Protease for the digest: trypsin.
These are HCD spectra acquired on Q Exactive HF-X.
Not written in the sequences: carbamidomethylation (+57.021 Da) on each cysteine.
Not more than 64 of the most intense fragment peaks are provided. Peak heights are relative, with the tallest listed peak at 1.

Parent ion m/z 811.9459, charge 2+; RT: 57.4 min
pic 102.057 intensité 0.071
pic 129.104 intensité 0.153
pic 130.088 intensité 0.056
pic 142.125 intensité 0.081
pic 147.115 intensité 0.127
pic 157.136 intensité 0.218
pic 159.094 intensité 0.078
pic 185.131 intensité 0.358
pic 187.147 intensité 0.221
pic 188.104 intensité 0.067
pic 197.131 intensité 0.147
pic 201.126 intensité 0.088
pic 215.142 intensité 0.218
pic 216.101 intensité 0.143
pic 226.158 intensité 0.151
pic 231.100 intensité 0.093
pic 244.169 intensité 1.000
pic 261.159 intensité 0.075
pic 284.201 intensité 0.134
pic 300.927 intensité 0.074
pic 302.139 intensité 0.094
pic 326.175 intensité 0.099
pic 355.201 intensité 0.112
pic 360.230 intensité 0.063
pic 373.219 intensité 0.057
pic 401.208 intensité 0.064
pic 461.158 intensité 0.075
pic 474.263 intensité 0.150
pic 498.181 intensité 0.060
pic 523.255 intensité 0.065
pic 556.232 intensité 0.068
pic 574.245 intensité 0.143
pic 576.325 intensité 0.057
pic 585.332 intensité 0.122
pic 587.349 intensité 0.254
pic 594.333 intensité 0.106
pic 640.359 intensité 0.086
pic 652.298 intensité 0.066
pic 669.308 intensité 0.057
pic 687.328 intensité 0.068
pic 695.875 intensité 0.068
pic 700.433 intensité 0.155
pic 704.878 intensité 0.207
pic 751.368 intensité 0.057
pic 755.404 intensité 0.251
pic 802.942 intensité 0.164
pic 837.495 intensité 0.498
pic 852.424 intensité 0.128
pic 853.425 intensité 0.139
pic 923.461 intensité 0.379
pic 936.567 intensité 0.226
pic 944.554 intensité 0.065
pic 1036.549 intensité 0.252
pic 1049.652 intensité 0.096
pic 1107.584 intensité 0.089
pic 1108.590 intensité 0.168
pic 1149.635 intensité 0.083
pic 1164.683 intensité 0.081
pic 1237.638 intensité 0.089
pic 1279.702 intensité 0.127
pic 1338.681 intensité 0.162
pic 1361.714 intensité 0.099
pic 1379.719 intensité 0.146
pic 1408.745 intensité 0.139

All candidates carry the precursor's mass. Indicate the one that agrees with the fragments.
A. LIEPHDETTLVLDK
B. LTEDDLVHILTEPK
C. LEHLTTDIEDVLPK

B.

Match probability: 0.99
Peaks accounted for: 244.17 (y2), 837.50 (y7), 923.46 (b8), 587.35 (y5), 1036.55 (b9), 755.40 (y13^2), 936.57 (y8), 187.15 (a2), 215.14 (b2), 704.88 (y12^2), 802.94 (parent-18^2), 700.43 (y6), 129.10 (y1-18), 226.16 (y2-18), 474.26 (y4), 197.13 (b2-18), 1379.72 (b12), 574.25 (b5), 1408.75 (y12), 147.12 (y1), 1279.70 (y11), 355.20 (y3-18), 1361.71 (b12-18), 326.18 (b3-18), 1049.65 (y9), 231.10 (internal TE), 640.36 (y11^2), 1149.64 (b10), 1164.68 (y10), 461.16 (internal TEDD), 102.06 (imm(E)), 556.23 (b5-18), 687.33 (b6), 695.88 (y12-18^2), 130.09 (y1-17)
Further peaks fit a co-eluting peptide: AIVTEAIATVEASSMK, charge 2, m/z 810.94; its peaks: 185.13 (b2), 284.20 (b3), 585.33 (b6), 852.42 (y8), 1107.58 (y11)